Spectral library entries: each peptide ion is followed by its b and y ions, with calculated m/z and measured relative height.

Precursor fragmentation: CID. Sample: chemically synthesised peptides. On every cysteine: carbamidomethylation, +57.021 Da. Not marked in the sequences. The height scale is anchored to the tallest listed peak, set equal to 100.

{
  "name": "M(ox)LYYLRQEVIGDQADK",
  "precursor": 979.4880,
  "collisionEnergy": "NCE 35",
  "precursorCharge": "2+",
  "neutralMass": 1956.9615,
  "masses": [333.177, 423.222, 424.190, 461.235, 557.273, 576.262, 587.253, 606.808, 633.284, 686.365, 691.860, 700.337, 746.368, 767.897, 813.403, 845.436, 849.428, 856.439, 906.435, 984.497, 1102.537, 1113.540, 1212.608, 1258.639, 1325.692, 1371.723, 1382.714, 1497.741, 1534.786, 1625.799, 1696.836, 1697.849, 1810.933, 1811.863],
  "heights": [4, 1, 9, 50, 3, 11, 4, 4, 67, 6, 1, 3, 53, 8, 7, 36, 29, 18, 38, 3, 7, 40, 64, 12, 100, 9, 8, 74, 8, 13, 10, 9, 1, 17],
  "label": ["y3", "y8^2+", "b3", "y4", "b8^2+", "y5", "b4", "b9^2+", "y6", "y12^2+", "b11^2+", "b5", "y7", "y13^2+", "b13^2+", "y8", "y14^2+", "b6", "b15^2+", "b7", "y10", "b8", "b9", "y11", "b10", "y12", "b11", "b12", "y13", "b13", "b14", "y14", "y15", "b15"]
}

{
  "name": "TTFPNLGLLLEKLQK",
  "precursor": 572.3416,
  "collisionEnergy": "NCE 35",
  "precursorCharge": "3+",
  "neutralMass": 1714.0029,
  "masses": [203.103, 258.679, 275.171, 350.171, 379.742, 388.255, 436.284, 516.350, 521.337, 634.900, 645.393, 674.351, 683.427, 720.927, 731.372, 756.961, 784.956, 807.485, 844.456, 871.561, 957.540, 1041.667, 1070.625, 1199.667, 1440.846],
  "heights": [6, 1, 1, 1, 1, 1, 1, 1, 1, 1, 1, 1, 40, 1, 1, 100, 1, 4, 1, 1, 1, 1, 1, 1, 1],
  "label": ["b2", "y4^2+", "y2", "b3", "y6^2+", "y3", "y7^2+", "y4", "y9^2+", "y11^2+", "y5", "b6", "y12^2+", "b13^2+", "b7", "y13^2+", "b14^2+", "y14^2+", "b8", "y7", "b9", "y9", "b10", "b11", "b13"]
}

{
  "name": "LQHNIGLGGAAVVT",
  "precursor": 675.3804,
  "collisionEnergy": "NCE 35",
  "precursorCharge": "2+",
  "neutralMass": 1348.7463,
  "masses": [219.134, 242.150, 318.202, 379.209, 389.239, 417.235, 445.746, 460.277, 481.264, 493.252, 516.783, 554.809, 566.317, 574.320, 606.336, 615.851, 663.357, 687.404, 744.425, 776.441, 833.463, 857.509, 890.484, 961.521, 971.552, 1032.558, 1108.611, 1131.627, 1230.695],
  "heights": [4, 2, 2, 2, 2, 1, 5, 3, 5, 4, 29, 1, 100, 6, 27, 84, 2, 1, 8, 18, 5, 2, 8, 9, 1, 14, 1, 31, 1],
  "label": ["y2", "b2", "y3", "b3", "y4", "b8^2+", "b9^2+", "y5", "b10^2+", "b4", "b11^2+", "y12^2+", "b12^2+", "y7", "b5", "b13^2+", "b6", "y8", "y9", "b7", "b8", "y10", "b9", "b10", "y11", "b11", "y12", "b12", "b13"]
}

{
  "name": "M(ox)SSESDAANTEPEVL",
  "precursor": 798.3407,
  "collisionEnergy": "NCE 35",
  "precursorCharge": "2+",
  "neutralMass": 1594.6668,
  "masses": [231.170, 235.075, 322.107, 360.213, 451.149, 457.266, 538.181, 586.308, 653.208, 687.356, 724.245, 795.283, 801.399, 872.436, 909.325, 943.473, 1010.373, 1058.500, 1139.416, 1145.532, 1236.469, 1274.575, 1361.607, 1365.511, 1448.639, 1464.579],
  "heights": [2, 1, 1, 1, 1, 68, 4, 15, 9, 12, 48, 1, 1, 12, 15, 6, 23, 2, 100, 3, 1, 1, 1, 13, 1, 1],
  "label": ["y2", "b2", "b3", "y3", "b4", "y4", "b5", "y5", "b6", "y6", "b7", "b8", "y7", "y8", "b9", "y9", "b10", "y10", "b11", "y11", "b12", "y12", "y13", "b13", "y14", "b14"]
}

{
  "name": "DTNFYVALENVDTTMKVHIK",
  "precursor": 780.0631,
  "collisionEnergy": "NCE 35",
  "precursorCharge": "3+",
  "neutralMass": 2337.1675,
  "masses": [260.197, 331.125, 378.233, 397.256, 478.193, 479.281, 496.324, 586.329, 624.419, 641.257, 643.350, 707.872, 740.325, 755.460, 764.414, 799.932, 811.362, 849.466, 856.507, 921.933, 924.446, 930.998, 971.467, 1004.532, 1039.996, 1053.489, 1061.554, 1072.582, 1096.538, 1171.650, 1266.600, 1285.693, 1414.736, 1527.820, 1583.722],
  "heights": [1, 4, 1, 1, 13, 3, 1, 1, 7, 9, 11, 18, 9, 6, 31, 57, 3, 52, 1, 3, 4, 100, 1, 27, 2, 4, 27, 2, 2, 1, 1, 1, 2, 1, 1],
  "label": ["y2", "b3", "y6^2+", "y3", "b4", "y8^2+", "y4", "y10^2+", "y5", "b5", "y11^2+", "y12^2+", "b6", "y6", "y13^2+", "y14^2+", "b7", "y15^2+", "y7", "b16^2+", "b8", "y16^2+", "b17^2+", "y17^2+", "b18^2+", "b9", "y18^2+", "y9", "b19^2+", "y10", "b11", "y11", "y12", "y13", "b14"]
}

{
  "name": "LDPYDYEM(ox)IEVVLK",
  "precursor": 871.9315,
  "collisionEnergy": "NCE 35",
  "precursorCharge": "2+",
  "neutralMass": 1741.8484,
  "masses": [260.197, 326.171, 359.265, 424.252, 458.334, 489.234, 570.305, 587.376, 604.261, 627.818, 700.460, 709.350, 757.876, 767.325, 815.389, 847.496, 896.367, 976.538, 1043.403, 1139.602, 1156.487, 1254.629, 1285.529, 1384.598, 1417.692, 1483.666, 1514.745, 1596.750, 1629.772],
  "heights": [1, 1, 2, 1, 1, 1, 1, 2, 1, 1, 1, 1, 100, 2, 4, 2, 1, 4, 1, 5, 2, 5, 1, 2, 1, 2, 1, 1, 1],
  "label": ["y2", "b3", "y3", "y7^2+", "y4", "b4", "y9^2+", "y5", "b5", "y10^2+", "y6", "y11^2+", "y12^2+", "b6", "y13^2+", "y7", "b7", "y8", "b8", "y9", "b9", "y10", "b10", "b11", "y11", "b12", "y12", "b13", "y13"]
}

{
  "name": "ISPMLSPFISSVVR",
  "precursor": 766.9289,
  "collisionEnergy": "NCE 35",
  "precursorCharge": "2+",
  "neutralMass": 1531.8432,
  "masses": [274.187, 298.176, 373.256, 404.240, 429.217, 452.766, 460.288, 496.282, 542.301, 547.320, 618.344, 629.333, 660.404, 666.871, 710.387, 726.385, 807.472, 873.454, 904.525, 986.538, 991.557, 1073.570, 1104.641, 1160.602, 1235.682, 1259.670, 1332.734, 1358.739, 1419.766],
  "heights": [1, 1, 1, 1, 4, 1, 1, 1, 7, 3, 1, 6, 1, 100, 5, 1, 1, 1, 19, 2, 20, 1, 5, 1, 1, 1, 1, 1, 1],
  "label": ["y2", "b3", "y3", "y7^2+", "b4", "y8^2+", "y4", "y9^2+", "b5", "y5", "y11^2+", "b6", "y6", "y12^2+", "y13^2+", "b7", "y7", "b8", "y8", "b9", "y9", "b10", "y10", "b11", "y11", "b12", "y12", "b13", "y13"]
}

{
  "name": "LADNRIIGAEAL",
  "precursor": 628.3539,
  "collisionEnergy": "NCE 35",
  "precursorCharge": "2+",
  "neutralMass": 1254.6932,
  "masses": [185.128, 203.139, 300.155, 332.182, 342.195, 398.737, 403.219, 414.198, 460.240, 462.767, 527.288, 536.293, 562.807, 570.299, 571.812, 573.324, 683.383, 686.408, 796.468, 842.509, 853.489, 924.526, 956.552, 1053.569, 1071.579, 1124.606, 1142.616],
  "heights": [1, 5, 1, 11, 1, 1, 3, 2, 19, 3, 39, 2, 100, 4, 8, 16, 19, 3, 70, 1, 8, 50, 3, 22, 3, 4, 1],
  "label": ["b2", "y2", "b3", "y3", "b6^2+", "b7^2+", "y4", "b4", "y5", "b9^2+", "b10^2+", "y10^2+", "b11^2+", "b5", "y11^2+", "y6", "b6", "y7", "b7", "y8", "b8", "b9", "y9", "b10", "y10", "b11", "y11"]
}

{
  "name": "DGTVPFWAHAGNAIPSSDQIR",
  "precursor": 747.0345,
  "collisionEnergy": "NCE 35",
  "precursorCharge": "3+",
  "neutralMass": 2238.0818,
  "masses": [266.148, 274.103, 288.203, 353.180, 373.172, 401.706, 416.262, 458.248, 506.238, 531.289, 541.756, 570.267, 579.299, 614.818, 617.293, 618.321, 627.289, 662.807, 683.347, 705.353, 718.866, 719.349, 767.875, 802.405, 803.372, 811.392, 811.905, 874.409, 885.440, 912.421, 915.489, 933.966, 983.500, 986.527, 1011.468, 1032.992, 1034.024, 1062.535, 1082.505, 1100.569, 1139.527, 1157.591, 1228.628, 1253.570, 1324.607, 1365.687, 1436.724, 1437.691, 1951.893],
  "heights": [1, 2, 1, 1, 4, 19, 1, 2, 1, 1, 1, 1, 1, 1, 5, 4, 2, 16, 3, 15, 3, 89, 1, 92, 30, 2, 2, 1, 2, 1, 2, 100, 8, 1, 1, 3, 4, 1, 1, 1, 1, 1, 1, 1, 1, 1, 1, 6, 1],
  "label": ["y4^2+", "b3", "y2", "y6^2+", "b4", "y7^2+", "y3", "y8^2+", "b9^2+", "y4", "b10^2+", "b11^2+", "y11^2+", "y12^2+", "b6", "y5", "b12^2+", "b13^2+", "y13^2+", "y6", "y14^2+", "b14^2+", "b15^2+", "y7", "b7", "b16^2+", "y15^2+", "b8", "y16^2+", "b18^2+", "y8", "y17^2+", "y18^2+", "y9", "b9", "b20^2+", "y19^2+", "y20^2+", "b10", "y10", "b11", "y11", "y12", "b12", "b13", "y13", "y14", "b14", "b19"]
}

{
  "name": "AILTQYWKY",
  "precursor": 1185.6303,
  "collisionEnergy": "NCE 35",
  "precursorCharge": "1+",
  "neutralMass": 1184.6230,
  "masses": [399.260, 496.255, 527.319, 659.319, 690.382, 787.377, 876.461, 888.425, 1001.509, 1004.556, 1114.593],
  "heights": [4, 14, 9, 36, 58, 17, 100, 38, 38, 19, 2],
  "label": ["b4", "y3", "b5", "y4", "b6", "y5", "b7", "y6", "y7", "b8", "y8"]
}

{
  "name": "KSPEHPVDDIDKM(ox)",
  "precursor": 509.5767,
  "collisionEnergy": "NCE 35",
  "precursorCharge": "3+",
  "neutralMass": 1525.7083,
  "masses": [157.097, 166.053, 205.091, 216.134, 261.633, 290.148, 294.148, 313.187, 319.147, 338.674, 376.660, 388.208, 409.175, 426.194, 442.230, 445.722, 474.721, 522.259, 543.250, 559.777, 579.289, 607.772, 617.291, 637.286, 656.298, 676.341, 681.338, 699.814, 752.313, 775.410, 851.382, 890.437, 948.434, 1005.464, 1085.493, 1118.548, 1214.536, 1233.575],
  "heights": [1, 6, 1, 2, 1, 2, 6, 1, 1, 1, 1, 11, 4, 1, 4, 5, 56, 8, 10, 3, 27, 6, 14, 10, 81, 1, 21, 100, 26, 1, 3, 1, 10, 1, 1, 1, 1, 3],
  "label": ["b3^2+", "y1", "y3^2+", "b2", "y4^2+", "b5^2+", "y2", "b3", "y5^2+", "b6^2+", "y6^2+", "b7^2+", "y3", "y7^2+", "b4", "b8^2+", "y8^2+", "y4", "y9^2+", "b10^2+", "b5", "y10^2+", "b11^2+", "y5", "y11^2+", "b6", "b12^2+", "y12^2+", "y6", "b7", "y7", "b8", "y8", "b9", "y9", "b10", "y10", "b11"]
}